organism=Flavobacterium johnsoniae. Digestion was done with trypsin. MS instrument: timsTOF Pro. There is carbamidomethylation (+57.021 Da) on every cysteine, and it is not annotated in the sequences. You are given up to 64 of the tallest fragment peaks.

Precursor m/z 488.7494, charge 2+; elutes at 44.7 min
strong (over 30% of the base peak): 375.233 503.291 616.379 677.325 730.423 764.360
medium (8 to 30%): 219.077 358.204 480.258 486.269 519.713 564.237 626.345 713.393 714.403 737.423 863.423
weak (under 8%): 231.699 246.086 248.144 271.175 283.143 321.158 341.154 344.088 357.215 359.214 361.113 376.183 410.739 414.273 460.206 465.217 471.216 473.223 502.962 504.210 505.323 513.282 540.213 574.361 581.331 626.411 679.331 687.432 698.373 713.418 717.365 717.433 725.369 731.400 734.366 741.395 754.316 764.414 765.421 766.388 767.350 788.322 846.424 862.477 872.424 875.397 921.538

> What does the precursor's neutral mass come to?
975.484 Da, which is the difference m/z − 1.00728 multiplied by 2.

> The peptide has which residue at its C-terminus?
Arginine, symbol R.

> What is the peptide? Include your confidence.
DMNLQSLR
Match confidence: 0.99

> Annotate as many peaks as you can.
219.077: a2
271.175: y2-NH3
344.088: b3-NH3
358.204: y3-NH3
361.113: b3
375.233: y3
486.269: y4-NH3
503.291: y4
616.379: y5
713.393: y6-NH3
730.423: y6

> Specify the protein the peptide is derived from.
ATP-binding cassette, subfamily B, MsbA (SAMN05444388_10396, A0A1M5KJ47), residues 436 to 443.

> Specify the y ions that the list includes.
y3, y4, y5 and y6.

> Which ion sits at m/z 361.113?
The signal at m/z 361.113 corresponds to b3, namely the first 3 residues (DMN), charge 1+.